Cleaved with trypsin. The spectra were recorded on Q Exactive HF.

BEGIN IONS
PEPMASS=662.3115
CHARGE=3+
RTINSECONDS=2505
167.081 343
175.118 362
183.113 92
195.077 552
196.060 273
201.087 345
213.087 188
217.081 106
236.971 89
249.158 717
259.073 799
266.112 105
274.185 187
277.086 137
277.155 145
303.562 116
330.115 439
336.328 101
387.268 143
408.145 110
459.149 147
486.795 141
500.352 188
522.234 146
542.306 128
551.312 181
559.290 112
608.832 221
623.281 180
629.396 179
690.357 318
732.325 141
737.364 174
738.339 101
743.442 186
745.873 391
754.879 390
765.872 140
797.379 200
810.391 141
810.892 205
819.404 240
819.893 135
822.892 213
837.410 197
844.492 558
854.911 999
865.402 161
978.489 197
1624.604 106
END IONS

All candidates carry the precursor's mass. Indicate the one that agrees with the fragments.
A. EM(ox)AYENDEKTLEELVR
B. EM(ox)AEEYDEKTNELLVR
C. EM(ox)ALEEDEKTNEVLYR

The answer is EM(ox)AEEYDEKTNELLVR, option B.

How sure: 0.99
Matched peaks: {"y1": 175.118, "int. AE": 201.087, "b2-64": 213.087, "b2-18": 259.073, "y2": 274.185, "b2": 277.086, "b3-18": 330.115, "y3": 387.268, "b4-18": 459.149, "y8^2": 486.795, "y4": 500.352, "y9-18^2": 542.306, "y9^2": 551.312, "y10^2": 608.832, "y5": 629.396, "y11^2": 690.357, "y6": 743.442, "y12-18^2": 745.873, "y12^2": 754.879, "y13-18^2": 810.391, "y13-17^2": 810.892, "y13^2": 819.404, "y7": 844.492, "y14^2": 854.911}